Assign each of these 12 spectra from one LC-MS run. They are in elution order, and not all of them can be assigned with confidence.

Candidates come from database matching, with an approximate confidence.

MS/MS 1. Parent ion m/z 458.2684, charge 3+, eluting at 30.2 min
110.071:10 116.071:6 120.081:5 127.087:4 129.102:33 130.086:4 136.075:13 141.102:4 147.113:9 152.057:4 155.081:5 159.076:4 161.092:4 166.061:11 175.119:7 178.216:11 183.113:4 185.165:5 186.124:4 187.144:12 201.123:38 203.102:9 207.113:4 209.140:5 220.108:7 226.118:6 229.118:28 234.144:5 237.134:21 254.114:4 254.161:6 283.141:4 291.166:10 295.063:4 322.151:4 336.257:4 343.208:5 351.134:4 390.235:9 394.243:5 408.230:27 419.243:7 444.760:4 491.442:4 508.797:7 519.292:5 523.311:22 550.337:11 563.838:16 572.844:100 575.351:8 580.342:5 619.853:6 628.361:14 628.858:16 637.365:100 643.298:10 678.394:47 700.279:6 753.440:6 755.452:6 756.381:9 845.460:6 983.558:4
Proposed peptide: VEVSRNLGKVGSK
Confidence: high
Also possible: none
Molecular formula: C58H105N19O19
Precursor error: -0.0 ppm
Matched intensity: 54%
Bond coverage: 8 of 12
Organism: Homo sapiens
Precursor neutral mass: 1371.783 Da
Identified fragments: y(11)++ at 572.844, y(12)++ at 637.365, a(2) at 201.123, y(1)-H2O at 129.102, b(2) at 229.118, y(10)++ at 523.311, y(11)-H2O++ at 563.838, y(12)-H2O++ 13C at 628.858, y(12)-H2O++ at 628.361, y(3) at 291.166, y(4) at 390.235, y(1) at 147.113, y(6) at 575.351, y(2) at 234.144, internal-VSR at 343.208, b(9) at 983.558, internal-GK at 186.124, y(1)-NH3 at 130.086

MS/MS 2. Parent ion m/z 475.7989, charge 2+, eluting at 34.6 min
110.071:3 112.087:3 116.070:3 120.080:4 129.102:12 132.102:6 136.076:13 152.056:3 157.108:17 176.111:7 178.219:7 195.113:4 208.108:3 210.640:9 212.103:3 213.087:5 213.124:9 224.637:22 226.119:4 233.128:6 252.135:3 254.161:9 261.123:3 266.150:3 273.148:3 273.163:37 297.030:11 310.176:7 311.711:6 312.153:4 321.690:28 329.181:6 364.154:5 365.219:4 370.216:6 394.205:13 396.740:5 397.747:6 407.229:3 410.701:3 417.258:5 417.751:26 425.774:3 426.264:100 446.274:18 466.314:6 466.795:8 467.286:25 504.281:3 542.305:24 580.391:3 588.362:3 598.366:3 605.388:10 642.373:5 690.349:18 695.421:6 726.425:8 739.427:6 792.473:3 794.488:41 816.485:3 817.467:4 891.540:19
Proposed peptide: RPVIRPNV
Confidence: fairly high
Also possible: none
Molecular formula: C42H75N15O10
Precursor error: +1.2 ppm
Matched intensity: 20%
Bond coverage: 6 of 7
Organism: Homo sapiens
Precursor neutral mass: 949.583 Da
Identified fragments: y(7) at 794.488, p-NH3++ at 467.286, b(5)-NH3 at 605.388, b(2) at 254.161, p-H2O++ at 466.795, y(7)++ at 397.747, y(3) at 329.181, b(4) at 466.314, b(5)++ at 311.711, b(7)++ at 417.258, y(3)-NH3 at 312.153, b(7)-NH3 at 816.485, y(5) at 598.366, imm(R-NH3) at 112.087

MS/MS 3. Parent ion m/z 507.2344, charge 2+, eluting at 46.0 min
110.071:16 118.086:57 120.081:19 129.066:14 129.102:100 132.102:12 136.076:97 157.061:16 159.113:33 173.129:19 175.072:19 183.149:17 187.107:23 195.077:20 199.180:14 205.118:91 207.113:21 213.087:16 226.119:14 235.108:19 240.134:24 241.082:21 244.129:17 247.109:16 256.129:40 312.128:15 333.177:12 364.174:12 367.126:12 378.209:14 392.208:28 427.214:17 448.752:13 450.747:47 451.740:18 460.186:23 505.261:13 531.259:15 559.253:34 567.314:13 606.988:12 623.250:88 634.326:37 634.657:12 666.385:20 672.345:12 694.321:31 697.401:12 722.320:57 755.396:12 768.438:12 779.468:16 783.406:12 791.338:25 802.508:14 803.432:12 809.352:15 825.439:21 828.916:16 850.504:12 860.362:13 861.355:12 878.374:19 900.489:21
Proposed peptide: YPNTM(ox)VSSV
Confidence: medium
Also possible: none
Precursor neutral mass: 1012.454 Da
Identified fragments: imm(Y) at 136.076, y(2) at 205.118, b(5) at 623.250, y(1) at 118.086, b(6) at 722.320, b(5)-CH4SO at 559.253, a(6) at 694.321, b(7)-H2O at 791.338, internal-PNTM(ox) at 460.186, y(2)-H2O at 187.107, b(8)-H2O at 878.374, b(7) at 809.352

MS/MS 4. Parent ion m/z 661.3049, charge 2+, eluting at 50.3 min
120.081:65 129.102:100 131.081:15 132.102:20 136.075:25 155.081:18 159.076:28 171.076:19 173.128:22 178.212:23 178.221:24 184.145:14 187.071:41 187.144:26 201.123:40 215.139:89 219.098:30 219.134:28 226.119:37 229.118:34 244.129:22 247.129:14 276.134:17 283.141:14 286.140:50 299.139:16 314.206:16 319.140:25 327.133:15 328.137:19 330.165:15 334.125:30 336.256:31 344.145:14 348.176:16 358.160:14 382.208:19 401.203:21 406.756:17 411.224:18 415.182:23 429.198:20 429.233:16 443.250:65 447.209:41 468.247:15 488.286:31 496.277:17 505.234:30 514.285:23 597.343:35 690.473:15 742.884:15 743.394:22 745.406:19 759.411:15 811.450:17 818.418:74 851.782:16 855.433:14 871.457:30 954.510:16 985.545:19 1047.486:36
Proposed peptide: no reliable match
Precursor neutral mass: 1320.595 Da

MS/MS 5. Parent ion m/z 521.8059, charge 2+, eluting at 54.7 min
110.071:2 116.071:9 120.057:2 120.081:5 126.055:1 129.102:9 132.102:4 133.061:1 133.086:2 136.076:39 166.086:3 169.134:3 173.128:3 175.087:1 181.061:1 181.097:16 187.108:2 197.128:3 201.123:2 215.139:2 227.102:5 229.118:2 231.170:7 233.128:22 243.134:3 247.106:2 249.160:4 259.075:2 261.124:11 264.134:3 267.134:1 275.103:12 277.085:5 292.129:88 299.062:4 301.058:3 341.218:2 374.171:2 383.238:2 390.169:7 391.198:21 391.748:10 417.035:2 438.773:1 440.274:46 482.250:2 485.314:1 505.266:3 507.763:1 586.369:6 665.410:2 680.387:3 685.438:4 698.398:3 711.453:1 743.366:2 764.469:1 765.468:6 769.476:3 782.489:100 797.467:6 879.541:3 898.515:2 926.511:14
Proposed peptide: YPPVLRQAV
Confidence: low
Also possible: YPPVQVIRA (very low)
More than one sequence is compatible with the scan.
Precursor neutral mass: 1041.597 Da
Identified fragments (best match): y(7) at 782.489, y(8)++ at 440.274, imm(Y) at 136.076, a(2) at 233.128, b(2) at 261.124, y(7)++ at 391.748, y(7)-NH3 at 765.468, y(5) at 586.369, y(6) at 685.438, y(8) at 879.541, internal-PV-CO at 169.134, internal-PV at 197.128, internal-PVLRQA at 665.410, y(7)-NH3++ at 383.238

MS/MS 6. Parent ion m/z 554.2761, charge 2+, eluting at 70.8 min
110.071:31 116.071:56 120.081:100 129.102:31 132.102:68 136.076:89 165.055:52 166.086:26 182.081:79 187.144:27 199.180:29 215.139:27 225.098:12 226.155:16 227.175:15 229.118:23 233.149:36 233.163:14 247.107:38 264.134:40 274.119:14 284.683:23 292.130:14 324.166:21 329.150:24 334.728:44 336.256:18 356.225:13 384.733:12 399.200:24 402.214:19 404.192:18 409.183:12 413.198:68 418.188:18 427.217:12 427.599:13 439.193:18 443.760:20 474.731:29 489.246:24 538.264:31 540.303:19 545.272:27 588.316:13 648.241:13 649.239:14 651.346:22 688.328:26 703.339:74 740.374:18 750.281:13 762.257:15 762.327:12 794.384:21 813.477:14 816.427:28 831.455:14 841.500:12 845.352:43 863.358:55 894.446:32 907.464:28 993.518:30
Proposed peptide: QYIDVSHVF
Confidence: high
Also possible: none
Molecular formula: C52H74N12O15
Precursor error: -1.8 ppm
Matched intensity: 34%
Bond coverage: 6 of 8
Organism: Homo sapiens
Precursor neutral mass: 1106.538 Da
Identified fragments: imm(F) at 120.081, imm(Y) at 136.076, y(6) at 703.339, b(7)-H2O++ at 413.198, a(2) at 264.134, imm(H) at 110.071, y(7) at 816.427, p-H2O++ at 545.272, y(1) at 166.086, b(6)-H2O at 688.328, y(4) at 489.246, internal-VSH at 324.166, y(3) at 402.214, internal-DVSH at 439.193, b(2)-H2O at 274.119, b(2) at 292.130, y(5) at 588.316

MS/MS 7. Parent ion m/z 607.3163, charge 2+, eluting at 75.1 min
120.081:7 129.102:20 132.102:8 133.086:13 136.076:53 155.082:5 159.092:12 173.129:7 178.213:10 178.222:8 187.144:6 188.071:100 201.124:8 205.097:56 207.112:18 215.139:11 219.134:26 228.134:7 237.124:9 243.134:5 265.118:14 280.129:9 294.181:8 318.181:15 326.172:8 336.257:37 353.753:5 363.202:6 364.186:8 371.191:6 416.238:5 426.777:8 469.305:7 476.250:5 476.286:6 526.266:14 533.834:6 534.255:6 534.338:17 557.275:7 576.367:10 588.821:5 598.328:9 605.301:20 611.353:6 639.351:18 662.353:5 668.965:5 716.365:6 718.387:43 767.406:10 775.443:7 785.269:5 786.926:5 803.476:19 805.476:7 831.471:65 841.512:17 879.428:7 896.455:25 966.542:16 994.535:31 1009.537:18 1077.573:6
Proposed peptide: AYKYIQELW
Confidence: fairly high
Also possible: none
Molecular formula: C60H84N12O15
Precursor error: +0.1 ppm
Matched intensity: 29%
Bond coverage: 6 of 8
Organism: Homo sapiens
Precursor neutral mass: 1212.618 Da
Identified fragments: y(1) at 205.097, imm(Y) at 136.076, b(7) at 896.455, a(2) at 207.112, b(8) at 1009.537, b(5) at 639.351, y(2) at 318.181, b(4) at 526.266, imm(W) at 159.092, b(6) at 767.406, y(4)-H2O at 557.275, b(7)-NH3 at 879.428, internal-IQE at 371.191, internal-YIQE at 534.255, a(5) at 611.353, b(3) at 363.202

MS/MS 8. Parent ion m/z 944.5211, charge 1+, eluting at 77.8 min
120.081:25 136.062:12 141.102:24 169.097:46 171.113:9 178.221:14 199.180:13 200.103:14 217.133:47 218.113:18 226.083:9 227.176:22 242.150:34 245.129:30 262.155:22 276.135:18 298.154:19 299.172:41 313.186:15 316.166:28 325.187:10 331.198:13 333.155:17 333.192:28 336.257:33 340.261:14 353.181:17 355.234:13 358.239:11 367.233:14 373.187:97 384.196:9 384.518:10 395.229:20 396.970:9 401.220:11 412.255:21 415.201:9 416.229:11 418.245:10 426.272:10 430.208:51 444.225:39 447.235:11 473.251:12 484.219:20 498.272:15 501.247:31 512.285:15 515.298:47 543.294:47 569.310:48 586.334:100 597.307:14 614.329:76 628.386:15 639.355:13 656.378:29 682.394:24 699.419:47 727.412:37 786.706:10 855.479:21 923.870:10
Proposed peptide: APFQGLLQA
Confidence: fairly high
Also possible: none
Molecular formula: C44H69N11O12
Precursor error: +1.2 ppm
Matched intensity: 58%
Bond coverage: 7 of 8
Organism: Homo sapiens
Precursor neutral mass: 943.514 Da
Identified fragments: a(6) at 586.334, internal-PFQ at 373.187, b(6) at 614.329, internal-PFQG at 430.208, a(7) at 699.419, internal-PFQGL at 543.294, b(2) at 169.097, internal-QGL at 299.172, b(4) at 444.225, b(7) at 727.412, b(5) at 501.247, internal-PFQGLL at 656.378, b(3) at 316.166, imm(F) at 120.081, a(2) at 141.102, internal-QGLL at 412.255, b(8) at 855.479, b(5)-NH3 at 484.219, y(2) at 218.113, internal-FQG at 333.155, y(3)-H2O at 313.186, b(6)-NH3 at 597.307, y(2)-H2O at 200.103, y(3) at 331.198, internal-LLQ at 355.234, a(5) at 473.251, a(4) at 416.229, y(4)-H2O at 426.272

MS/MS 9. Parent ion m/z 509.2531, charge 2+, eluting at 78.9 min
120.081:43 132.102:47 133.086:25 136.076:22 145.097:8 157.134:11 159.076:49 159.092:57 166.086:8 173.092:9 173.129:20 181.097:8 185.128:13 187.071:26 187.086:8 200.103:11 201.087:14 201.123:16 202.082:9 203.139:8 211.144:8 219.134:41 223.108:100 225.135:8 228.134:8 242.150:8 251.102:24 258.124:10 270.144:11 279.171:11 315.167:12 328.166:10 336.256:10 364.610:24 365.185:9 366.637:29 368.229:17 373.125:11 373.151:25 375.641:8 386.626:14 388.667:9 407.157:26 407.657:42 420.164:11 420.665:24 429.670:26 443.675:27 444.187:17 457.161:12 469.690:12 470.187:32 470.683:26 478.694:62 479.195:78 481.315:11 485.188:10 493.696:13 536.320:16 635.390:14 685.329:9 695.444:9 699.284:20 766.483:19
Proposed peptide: DAWAQLNSI
Confidence: fairly high
Also possible: none
Molecular formula: C45H68N12O15
Precursor error: -1.0 ppm
Matched intensity: 22%
Bond coverage: 6 of 8
Organism: Homo sapiens
Precursor neutral mass: 1016.492 Da
Identified fragments: imm(W) at 159.092, a(2) at 159.076, y(1) at 132.102, y(2) at 219.134, b(2) at 187.071, b(3) at 373.151, b(4) at 444.187, y(2)-H2O at 201.123, y(3)-H2O at 315.167, b(6) at 685.329

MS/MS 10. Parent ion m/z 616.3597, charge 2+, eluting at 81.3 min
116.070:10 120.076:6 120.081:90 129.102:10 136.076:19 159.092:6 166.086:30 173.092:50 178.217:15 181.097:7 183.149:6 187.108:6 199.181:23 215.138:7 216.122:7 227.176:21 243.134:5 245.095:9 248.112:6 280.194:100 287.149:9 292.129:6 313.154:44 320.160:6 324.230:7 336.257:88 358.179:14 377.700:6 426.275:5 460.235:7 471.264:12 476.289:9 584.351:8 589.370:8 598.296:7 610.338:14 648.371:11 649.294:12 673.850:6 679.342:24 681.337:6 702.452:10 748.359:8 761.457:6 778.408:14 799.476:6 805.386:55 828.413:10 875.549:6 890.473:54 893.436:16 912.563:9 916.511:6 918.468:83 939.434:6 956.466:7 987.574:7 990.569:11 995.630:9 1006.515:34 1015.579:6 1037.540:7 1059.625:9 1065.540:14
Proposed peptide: M(ox)PILISKIFPG
Confidence: fairly high
Also possible: none
Molecular formula: C59H98N12O14S
Precursor error: +0.2 ppm
Matched intensity: 23%
Bond coverage: 7 of 10
Organism: Homo sapiens
Precursor neutral mass: 1230.705 Da
Identified fragments: imm(F) at 120.081, y(2) at 173.092, b(3) at 358.179, b(4) at 471.264, y(6) at 648.371, internal-SKIF at 476.289, b(9)-CH4SO at 995.630, b(2) at 245.095, b(9) at 1059.625, b(8) at 912.563, b(5) at 584.351, b(2)-CH4SO at 181.097, internal-PIL at 324.230, y(7) at 761.457, y(3) at 320.160, b(7) at 799.476

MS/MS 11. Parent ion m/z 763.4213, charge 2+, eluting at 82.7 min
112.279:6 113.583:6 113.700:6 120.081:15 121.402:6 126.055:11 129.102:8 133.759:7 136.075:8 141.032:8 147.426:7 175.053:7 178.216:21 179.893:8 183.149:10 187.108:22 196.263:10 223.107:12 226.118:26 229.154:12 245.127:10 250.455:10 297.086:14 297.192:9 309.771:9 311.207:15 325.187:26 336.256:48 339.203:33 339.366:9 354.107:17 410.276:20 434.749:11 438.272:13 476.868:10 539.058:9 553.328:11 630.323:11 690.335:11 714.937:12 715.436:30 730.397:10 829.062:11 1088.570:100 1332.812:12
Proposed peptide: unidentified
Precursor neutral mass: 1524.828 Da

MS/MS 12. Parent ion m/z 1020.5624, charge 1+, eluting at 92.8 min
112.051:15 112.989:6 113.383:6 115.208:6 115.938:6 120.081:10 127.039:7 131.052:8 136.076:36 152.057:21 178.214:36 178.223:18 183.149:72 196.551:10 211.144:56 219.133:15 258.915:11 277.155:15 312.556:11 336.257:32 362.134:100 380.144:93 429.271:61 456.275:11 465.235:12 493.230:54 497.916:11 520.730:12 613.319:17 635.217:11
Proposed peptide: DTYLVPISI
Confidence: fairly high
Also possible: none
Molecular formula: C48H77N9O15
Precursor error: +1.2 ppm
Matched intensity: 35%
Bond coverage: 4 of 8
Organism: Homo sapiens
Precursor neutral mass: 1019.555 Da
Identified fragments: b(3) at 380.144, y(4) at 429.271, b(4) at 493.230, imm(Y) at 136.076, y(2) at 219.133, a(4) at 465.235

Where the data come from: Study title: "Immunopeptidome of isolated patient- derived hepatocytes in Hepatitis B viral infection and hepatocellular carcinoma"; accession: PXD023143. The sample material stems from Homo sapiens. Sample conditions: extract: HLA-I bound peptides (immunoprecipitation). These peptides were analyzed without prior protease digestion. Fragmentation: HCD; instrument: Orbitrap Fusion Lumos.